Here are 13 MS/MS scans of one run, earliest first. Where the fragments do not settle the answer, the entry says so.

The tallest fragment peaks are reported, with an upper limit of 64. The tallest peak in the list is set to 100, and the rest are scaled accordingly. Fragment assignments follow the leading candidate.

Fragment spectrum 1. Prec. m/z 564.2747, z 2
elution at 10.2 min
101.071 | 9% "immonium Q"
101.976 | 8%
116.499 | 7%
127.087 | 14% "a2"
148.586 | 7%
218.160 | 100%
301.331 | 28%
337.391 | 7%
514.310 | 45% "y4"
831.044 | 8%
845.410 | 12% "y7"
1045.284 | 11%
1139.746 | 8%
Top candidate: GPQTDDPRNK (confidence 60%)
Neutral mass: 1126.535 Da

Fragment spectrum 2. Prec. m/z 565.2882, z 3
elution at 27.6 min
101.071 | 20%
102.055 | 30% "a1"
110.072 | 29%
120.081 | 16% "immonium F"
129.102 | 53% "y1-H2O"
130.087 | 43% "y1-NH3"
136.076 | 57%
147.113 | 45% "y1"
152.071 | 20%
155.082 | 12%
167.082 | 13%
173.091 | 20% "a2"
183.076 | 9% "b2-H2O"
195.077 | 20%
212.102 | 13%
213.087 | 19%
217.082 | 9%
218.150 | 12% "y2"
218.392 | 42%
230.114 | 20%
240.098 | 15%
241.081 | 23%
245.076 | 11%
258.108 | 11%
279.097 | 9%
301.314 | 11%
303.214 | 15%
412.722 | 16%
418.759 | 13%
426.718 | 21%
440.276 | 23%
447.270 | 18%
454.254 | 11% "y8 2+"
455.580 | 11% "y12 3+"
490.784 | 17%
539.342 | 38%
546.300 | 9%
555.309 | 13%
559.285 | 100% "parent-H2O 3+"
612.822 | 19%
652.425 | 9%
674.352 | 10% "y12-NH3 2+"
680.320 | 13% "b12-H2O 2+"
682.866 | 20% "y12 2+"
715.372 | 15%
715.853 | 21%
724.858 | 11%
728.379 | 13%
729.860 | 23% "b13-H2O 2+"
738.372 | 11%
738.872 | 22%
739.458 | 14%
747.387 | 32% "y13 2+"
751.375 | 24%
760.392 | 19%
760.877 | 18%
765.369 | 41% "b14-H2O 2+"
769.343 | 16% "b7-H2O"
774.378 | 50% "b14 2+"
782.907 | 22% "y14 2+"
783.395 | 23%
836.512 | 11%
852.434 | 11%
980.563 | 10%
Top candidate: EAETRAEFAERSVAK (confidence 90%)
Mass error: -0.2 ppm
Cleavages seen: 6 of 14
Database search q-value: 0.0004
Neutral mass: 1692.843 Da

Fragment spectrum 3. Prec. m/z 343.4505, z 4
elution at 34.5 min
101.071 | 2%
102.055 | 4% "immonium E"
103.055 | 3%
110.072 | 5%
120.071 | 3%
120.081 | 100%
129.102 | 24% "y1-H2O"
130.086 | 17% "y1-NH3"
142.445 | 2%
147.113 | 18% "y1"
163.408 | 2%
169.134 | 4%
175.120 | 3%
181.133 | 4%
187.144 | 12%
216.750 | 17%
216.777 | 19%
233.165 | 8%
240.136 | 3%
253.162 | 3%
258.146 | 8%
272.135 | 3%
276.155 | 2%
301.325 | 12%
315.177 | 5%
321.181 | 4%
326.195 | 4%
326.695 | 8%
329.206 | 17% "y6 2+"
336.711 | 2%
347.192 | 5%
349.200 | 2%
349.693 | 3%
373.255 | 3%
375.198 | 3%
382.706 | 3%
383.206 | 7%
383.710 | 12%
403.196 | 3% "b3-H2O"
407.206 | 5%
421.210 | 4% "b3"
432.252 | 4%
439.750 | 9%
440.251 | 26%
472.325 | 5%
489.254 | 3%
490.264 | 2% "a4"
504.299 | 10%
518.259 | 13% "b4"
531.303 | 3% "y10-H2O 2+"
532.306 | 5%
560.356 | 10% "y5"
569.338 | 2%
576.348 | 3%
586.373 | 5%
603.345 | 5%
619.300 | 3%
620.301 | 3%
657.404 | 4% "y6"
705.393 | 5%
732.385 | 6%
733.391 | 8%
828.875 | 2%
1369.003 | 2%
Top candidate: KYEPPVPTRVGK (confidence 90%)
Mass error: +0.8 ppm
Cleavages seen: 5 of 11
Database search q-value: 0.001
Protein match: 26S proteasome regulatory subunit 4 (Psmc1, P62192)
Neutral mass: 1369.773 Da

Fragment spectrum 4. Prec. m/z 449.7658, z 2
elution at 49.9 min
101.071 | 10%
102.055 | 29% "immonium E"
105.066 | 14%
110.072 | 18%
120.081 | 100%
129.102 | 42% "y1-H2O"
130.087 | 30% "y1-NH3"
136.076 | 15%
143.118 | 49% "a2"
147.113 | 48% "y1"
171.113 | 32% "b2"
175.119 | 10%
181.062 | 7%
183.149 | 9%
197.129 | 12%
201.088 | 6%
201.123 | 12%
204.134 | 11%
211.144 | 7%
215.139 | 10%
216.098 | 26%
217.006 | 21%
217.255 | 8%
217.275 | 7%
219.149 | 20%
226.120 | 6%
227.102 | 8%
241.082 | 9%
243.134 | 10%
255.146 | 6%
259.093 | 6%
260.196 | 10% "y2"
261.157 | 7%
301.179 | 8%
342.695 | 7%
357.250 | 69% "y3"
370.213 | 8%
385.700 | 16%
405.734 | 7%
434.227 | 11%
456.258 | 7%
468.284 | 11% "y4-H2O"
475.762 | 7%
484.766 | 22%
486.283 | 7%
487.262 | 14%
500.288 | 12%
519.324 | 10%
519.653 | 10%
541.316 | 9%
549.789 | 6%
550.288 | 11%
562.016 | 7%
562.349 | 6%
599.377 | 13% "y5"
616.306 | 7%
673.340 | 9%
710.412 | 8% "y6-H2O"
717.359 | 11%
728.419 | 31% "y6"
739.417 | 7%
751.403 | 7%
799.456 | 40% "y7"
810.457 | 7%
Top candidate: VAELEPLK (confidence 99%)
Mass error: -0.1 ppm
Cleavages seen: 6 of 7
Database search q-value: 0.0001
Protein match: Calcium-binding and coiled-coil domain-containing protein 1 (Calcoco1, Q8CGU1)
Neutral mass: 897.517 Da

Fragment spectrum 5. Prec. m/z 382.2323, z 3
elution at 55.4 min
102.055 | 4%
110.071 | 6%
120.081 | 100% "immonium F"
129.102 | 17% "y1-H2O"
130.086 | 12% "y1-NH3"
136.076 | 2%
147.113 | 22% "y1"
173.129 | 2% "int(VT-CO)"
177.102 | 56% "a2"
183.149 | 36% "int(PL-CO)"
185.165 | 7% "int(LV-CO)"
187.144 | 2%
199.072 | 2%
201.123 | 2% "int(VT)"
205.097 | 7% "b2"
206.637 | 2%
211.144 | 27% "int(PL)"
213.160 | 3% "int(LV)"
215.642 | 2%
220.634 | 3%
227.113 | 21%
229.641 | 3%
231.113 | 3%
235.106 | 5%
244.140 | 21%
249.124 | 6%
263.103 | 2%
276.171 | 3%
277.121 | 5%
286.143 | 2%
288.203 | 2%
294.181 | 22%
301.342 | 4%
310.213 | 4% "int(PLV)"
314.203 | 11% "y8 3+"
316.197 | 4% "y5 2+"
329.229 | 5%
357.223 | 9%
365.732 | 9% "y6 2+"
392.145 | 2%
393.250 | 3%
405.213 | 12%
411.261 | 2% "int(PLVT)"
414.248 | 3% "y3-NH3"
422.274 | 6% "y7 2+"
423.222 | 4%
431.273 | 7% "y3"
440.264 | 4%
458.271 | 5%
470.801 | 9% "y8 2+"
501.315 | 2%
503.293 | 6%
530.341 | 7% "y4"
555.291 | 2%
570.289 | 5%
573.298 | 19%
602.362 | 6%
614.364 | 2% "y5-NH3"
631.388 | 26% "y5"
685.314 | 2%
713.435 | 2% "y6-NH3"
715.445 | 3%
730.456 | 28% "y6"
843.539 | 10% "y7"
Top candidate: GFPLVTVQRK (confidence 99%)
Mass error: -1.2 ppm
Cleavages seen: 7 of 9
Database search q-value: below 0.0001
Protein match: Leucyl-cystinyl aminopeptidase (Lnpep, Q8C129)
Neutral mass: 1143.675 Da
Likely interfering peptide: SRITDFEFK, charge 3, m/z 381.53; its peaks: 244.140: b2, 294.181: y2, 357.223: b3, 423.222: y3, 458.271: b4, 570.289: y4, 573.298: b5, 685.314: y5

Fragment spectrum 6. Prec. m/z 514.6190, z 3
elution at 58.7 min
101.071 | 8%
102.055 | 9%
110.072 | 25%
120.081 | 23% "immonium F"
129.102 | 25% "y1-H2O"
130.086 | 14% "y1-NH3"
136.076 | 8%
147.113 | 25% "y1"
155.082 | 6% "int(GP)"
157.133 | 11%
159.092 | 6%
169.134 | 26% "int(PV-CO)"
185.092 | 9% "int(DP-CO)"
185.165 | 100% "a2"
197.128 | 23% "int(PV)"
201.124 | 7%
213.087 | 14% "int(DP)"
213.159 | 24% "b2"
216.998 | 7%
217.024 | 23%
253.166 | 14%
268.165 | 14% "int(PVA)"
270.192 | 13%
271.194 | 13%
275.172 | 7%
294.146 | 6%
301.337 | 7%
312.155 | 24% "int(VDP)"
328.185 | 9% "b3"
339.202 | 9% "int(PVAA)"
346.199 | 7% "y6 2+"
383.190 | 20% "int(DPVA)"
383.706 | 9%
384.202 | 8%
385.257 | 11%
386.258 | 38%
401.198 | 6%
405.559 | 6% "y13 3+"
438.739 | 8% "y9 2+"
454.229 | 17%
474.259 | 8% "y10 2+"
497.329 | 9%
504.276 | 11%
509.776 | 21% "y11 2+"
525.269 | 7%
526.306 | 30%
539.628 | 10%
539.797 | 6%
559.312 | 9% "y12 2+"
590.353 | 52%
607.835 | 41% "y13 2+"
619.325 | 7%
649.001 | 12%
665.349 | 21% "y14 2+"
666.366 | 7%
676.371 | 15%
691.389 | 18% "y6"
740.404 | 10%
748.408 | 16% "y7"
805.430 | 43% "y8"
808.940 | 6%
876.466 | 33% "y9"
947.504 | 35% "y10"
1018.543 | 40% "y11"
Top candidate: LVDPVAAAGGPGSRFK (confidence 99%)
Mass error: -0.7 ppm
Cleavages seen: 10 of 15
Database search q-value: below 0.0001
Protein match: CD2 antigen cytoplasmic tail-binding protein 2 (Cd2bp2, Q9CWK3)
Neutral mass: 1540.835 Da

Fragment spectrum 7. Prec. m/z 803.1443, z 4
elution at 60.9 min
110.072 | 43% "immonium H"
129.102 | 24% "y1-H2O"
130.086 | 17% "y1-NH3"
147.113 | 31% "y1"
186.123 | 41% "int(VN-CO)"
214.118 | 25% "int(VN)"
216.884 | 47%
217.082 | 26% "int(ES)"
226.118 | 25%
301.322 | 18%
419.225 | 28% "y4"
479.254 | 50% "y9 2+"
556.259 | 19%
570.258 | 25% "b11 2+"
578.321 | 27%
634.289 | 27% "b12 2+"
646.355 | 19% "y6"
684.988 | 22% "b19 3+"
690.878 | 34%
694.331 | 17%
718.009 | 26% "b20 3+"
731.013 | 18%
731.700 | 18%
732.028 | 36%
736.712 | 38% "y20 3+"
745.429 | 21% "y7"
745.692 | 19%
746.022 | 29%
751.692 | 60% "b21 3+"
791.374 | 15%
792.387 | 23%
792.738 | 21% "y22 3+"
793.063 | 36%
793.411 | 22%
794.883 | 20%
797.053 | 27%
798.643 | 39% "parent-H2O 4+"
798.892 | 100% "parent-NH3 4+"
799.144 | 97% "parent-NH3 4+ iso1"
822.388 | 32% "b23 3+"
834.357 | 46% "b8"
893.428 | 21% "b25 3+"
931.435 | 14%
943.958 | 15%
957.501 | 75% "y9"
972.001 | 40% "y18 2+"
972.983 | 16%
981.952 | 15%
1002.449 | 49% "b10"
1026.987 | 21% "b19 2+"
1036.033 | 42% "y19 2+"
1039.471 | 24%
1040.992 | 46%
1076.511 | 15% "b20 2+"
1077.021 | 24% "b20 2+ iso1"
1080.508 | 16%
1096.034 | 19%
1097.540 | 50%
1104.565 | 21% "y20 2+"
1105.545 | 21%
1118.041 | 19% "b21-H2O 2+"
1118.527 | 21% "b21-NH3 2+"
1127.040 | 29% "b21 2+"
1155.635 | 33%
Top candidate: SREESSGTPAHQLNLRGCEVTPDVNISGQK (confidence 90%)
Mass error: -1.6 ppm
Cleavages seen: 12 of 29
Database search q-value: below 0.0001
Protein match: Fermitin family homolog 2 (Fermt2, Q8CIB5)
Neutral mass: 3208.548 Da

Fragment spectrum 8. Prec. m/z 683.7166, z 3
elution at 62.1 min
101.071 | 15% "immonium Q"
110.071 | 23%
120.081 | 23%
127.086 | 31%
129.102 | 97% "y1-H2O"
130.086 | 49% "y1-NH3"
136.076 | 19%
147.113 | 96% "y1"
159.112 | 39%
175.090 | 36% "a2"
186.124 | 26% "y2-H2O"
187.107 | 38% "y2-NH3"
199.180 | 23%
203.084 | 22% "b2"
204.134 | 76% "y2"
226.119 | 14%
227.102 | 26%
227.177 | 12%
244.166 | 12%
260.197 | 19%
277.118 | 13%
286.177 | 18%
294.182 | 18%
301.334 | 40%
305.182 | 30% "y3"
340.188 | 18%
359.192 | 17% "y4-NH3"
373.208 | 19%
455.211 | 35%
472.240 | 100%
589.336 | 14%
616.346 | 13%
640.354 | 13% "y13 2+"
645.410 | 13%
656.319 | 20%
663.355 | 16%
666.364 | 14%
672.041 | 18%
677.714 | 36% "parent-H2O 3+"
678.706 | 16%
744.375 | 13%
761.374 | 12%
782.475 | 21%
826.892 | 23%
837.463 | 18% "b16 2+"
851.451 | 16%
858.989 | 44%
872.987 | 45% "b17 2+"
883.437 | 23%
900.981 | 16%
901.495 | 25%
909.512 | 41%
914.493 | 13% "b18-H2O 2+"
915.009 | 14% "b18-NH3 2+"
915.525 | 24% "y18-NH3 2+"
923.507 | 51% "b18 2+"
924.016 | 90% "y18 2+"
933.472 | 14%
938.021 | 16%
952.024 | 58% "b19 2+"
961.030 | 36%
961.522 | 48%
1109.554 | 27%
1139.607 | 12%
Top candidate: AMAQLRVPQLGPRAPSATGK (confidence 90%)
Mass error: -1.6 ppm
Cleavages seen: 6 of 19
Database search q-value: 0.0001
Protein match: MAP kinase-activating death domain protein (Madd, Q80U28)
Neutral mass: 2048.128 Da

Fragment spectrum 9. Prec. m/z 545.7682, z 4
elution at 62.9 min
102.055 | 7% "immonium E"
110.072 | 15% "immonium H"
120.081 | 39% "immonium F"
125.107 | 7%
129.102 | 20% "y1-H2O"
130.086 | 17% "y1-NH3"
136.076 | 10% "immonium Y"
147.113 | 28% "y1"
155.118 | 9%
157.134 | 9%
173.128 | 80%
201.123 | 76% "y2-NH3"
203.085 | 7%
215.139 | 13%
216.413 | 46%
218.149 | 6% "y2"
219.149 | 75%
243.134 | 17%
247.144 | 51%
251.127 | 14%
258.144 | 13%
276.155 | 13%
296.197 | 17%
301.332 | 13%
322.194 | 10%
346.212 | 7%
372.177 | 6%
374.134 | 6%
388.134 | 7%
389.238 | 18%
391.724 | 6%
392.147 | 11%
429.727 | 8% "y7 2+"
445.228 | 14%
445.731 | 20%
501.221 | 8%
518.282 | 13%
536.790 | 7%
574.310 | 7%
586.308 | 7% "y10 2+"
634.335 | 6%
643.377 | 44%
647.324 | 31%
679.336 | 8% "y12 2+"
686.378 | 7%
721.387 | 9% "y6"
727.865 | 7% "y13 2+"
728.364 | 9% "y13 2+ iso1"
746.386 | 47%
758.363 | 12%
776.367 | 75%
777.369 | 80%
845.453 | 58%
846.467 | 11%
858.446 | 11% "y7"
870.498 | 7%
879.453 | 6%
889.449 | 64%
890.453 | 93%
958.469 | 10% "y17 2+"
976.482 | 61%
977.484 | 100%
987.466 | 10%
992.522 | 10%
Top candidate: TYRGM(ox)TPGEAEIHFLENAK (confidence 99%)
Mass error: +3.2 ppm
Cleavages seen: 8 of 18
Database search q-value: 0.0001
Protein match: Band 4.1-like protein 1 (Epb41l1, Q9Z2H5)
Neutral mass: 2179.044 Da
Likely interfering peptide: LSIEEELEK, charge 2, m/z 545.29; its peaks: 276.155: y2, 389.238: y3, 518.282: y4, 647.324: y5, 776.367: y6, 889.449: y7, 976.482: y8

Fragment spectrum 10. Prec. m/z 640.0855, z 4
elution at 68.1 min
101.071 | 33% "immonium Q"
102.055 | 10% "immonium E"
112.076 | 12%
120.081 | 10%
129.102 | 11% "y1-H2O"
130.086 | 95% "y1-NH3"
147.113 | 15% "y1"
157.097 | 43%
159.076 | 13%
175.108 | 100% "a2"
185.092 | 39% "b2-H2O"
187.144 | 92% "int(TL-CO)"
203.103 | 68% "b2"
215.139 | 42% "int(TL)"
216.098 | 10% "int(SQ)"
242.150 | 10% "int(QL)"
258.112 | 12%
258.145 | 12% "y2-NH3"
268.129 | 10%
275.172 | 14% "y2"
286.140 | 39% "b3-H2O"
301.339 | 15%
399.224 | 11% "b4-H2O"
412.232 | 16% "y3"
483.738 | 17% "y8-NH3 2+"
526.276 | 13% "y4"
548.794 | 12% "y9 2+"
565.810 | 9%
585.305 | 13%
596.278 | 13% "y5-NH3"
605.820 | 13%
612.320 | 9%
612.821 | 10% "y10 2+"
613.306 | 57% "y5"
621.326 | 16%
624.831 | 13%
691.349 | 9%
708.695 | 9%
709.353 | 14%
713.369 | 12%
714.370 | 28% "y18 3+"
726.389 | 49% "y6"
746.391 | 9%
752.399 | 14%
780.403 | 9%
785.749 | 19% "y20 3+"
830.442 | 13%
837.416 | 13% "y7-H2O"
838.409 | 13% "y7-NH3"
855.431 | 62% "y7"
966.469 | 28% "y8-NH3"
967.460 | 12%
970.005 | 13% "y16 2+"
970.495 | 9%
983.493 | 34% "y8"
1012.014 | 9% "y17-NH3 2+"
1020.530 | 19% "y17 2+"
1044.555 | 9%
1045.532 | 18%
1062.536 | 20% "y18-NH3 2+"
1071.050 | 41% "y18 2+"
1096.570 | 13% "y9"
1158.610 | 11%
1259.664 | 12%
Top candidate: TTTLTTTQRELSQLQELSNHQK (confidence 99%)
Mass error: -0.6 ppm
Cleavages seen: 14 of 21
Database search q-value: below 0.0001
Neutral mass: 2556.313 Da

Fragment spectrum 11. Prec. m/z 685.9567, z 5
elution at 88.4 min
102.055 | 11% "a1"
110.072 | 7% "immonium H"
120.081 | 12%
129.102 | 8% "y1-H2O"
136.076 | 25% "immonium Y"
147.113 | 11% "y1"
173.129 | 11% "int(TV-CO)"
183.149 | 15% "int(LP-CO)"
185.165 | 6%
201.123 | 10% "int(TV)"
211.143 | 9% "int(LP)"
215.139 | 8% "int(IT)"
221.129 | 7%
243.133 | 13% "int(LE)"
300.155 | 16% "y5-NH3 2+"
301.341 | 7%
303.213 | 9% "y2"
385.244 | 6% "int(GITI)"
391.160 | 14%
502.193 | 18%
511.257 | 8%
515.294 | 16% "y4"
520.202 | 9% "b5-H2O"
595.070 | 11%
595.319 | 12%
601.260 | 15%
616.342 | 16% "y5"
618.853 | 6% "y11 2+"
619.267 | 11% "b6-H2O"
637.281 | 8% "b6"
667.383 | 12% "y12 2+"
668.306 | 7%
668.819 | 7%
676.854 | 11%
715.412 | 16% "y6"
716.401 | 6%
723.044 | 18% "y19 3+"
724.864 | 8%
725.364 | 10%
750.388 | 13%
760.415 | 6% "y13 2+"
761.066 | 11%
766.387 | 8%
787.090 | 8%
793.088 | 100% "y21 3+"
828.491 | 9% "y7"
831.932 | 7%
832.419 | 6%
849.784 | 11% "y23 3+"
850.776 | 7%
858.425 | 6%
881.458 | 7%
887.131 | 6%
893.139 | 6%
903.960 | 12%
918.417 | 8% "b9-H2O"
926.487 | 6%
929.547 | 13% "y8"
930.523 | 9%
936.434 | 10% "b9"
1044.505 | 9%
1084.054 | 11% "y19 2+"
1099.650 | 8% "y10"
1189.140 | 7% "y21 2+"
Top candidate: ESGYTVLEGLPLSTQGHHWPHGITIVTPDRK (confidence 99%)
Mass error: -1.7 ppm
Cleavages seen: 16 of 30
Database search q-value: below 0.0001
Protein match: ArfGAP with dual PH domains 1 (Adap1, E9PY16)
Neutral mass: 3424.747 Da

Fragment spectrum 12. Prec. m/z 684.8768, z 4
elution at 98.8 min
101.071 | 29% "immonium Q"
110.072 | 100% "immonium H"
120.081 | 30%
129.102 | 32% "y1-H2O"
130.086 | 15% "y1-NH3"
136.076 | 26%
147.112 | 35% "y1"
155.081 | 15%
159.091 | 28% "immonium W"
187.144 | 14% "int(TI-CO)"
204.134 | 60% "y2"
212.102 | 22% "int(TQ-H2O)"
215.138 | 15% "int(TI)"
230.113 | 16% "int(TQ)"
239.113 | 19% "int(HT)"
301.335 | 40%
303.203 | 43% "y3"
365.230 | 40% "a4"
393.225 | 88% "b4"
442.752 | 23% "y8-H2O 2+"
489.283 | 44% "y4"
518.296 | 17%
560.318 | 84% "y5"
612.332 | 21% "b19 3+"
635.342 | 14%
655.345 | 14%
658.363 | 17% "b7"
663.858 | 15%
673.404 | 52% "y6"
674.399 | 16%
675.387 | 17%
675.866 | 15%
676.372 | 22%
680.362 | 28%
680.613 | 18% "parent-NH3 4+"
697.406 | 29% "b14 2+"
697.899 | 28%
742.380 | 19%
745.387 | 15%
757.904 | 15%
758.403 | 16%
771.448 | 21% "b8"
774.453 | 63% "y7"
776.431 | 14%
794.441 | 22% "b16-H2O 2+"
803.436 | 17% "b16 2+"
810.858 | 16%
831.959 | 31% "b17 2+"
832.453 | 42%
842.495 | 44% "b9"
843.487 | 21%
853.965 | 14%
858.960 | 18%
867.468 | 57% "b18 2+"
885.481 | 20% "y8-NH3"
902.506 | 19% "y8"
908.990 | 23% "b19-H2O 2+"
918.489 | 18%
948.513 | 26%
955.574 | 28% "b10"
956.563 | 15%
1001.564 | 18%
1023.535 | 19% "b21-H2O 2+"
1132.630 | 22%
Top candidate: AALHPPALAILSHTPDGATQTIAWVGK (confidence 99%)
Mass error: +0.8 ppm
Cleavages seen: 17 of 26
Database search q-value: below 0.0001
Protein match: Probable aminopeptidase NPEPL1 (Npepl1, Q6NSR8)
Neutral mass: 2735.478 Da

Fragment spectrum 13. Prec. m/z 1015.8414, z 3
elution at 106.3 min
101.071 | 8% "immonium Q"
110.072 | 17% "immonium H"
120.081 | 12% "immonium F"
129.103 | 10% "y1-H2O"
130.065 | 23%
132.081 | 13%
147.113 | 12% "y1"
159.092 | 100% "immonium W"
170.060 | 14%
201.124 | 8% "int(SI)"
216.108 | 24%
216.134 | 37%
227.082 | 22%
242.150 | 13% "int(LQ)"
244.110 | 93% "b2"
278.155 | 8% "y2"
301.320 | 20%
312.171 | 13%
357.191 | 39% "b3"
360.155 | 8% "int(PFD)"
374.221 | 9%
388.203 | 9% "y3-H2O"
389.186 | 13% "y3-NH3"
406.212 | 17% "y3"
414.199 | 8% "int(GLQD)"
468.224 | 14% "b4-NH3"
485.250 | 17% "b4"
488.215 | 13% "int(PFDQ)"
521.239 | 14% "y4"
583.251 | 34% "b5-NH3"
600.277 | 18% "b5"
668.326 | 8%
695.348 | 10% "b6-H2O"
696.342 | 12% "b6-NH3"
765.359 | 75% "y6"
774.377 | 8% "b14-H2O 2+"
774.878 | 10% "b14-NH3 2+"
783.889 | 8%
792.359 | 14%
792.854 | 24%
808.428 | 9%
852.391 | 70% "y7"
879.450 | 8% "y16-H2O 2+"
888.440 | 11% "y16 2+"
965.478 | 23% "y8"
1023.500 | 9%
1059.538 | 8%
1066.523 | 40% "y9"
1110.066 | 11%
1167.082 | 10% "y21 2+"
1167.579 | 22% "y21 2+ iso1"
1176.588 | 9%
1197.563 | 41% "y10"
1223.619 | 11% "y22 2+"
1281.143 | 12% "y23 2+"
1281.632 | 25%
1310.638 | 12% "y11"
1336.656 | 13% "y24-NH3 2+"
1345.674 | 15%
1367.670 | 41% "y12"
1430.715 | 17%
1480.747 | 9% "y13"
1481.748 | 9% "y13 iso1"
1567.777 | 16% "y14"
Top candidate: WGLQDIDTIIDHASIGIMTLSPFDQMK (confidence 99%)
Mass error: +1.2 ppm
Cleavages seen: 19 of 26
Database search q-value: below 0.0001
Protein match: RAB3 GTPase activating protein subunit 2 (Rab3gap2, E9QKE4)
Neutral mass: 3044.502 Da

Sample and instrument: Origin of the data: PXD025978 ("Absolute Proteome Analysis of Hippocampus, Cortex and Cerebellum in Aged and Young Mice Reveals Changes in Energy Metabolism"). The sample material stems from Mus musculus. Brain regions lysed in SDS; MED FASP digestion with LysC then trypsin without cysteine alkylation; LC-MS/MS on Q Exactive HF; MaxQuant analysis with total protein approach quantification. Recorded for this sample: strain: C57BL/10J; extract: SDS lysate, MED FASP LysC and trypsin digest. Protein cleavage by trypsin. Tandem mass spectra were obtained on Q Exactive HF by means of HCD fragmentation.